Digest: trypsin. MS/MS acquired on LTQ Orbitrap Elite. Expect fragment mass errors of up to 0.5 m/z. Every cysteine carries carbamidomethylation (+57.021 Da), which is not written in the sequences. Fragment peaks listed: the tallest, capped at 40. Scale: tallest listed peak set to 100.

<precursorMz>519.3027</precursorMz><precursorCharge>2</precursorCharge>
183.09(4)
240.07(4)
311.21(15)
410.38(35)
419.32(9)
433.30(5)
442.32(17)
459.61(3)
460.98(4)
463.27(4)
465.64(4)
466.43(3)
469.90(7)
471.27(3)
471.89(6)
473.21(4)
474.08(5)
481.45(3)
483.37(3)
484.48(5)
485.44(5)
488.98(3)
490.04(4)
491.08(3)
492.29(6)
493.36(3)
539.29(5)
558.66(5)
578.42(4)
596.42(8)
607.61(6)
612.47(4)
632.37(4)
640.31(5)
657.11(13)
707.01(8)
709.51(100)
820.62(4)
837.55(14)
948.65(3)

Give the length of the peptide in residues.
Its length is 10 residues.

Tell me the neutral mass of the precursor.
It comes to 1036.591 Da, via (m/z − 1.00728) × 2.

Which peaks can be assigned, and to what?
442.32: y4, 612.47: y6 +LG, 709.51: y7 +P, 837.55: y8 +Q, 419.32: y8++, 469.90: y9++ +T, 539.29: b5, 596.42: b6 +G, 410.38: y8-H2O++, 183.09: b2-H2O, 311.21: b3-H2O, 578.42: b6-H2O

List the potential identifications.
VTQPLGPPTK
Confidence: 0.99
Close rivals: nothing close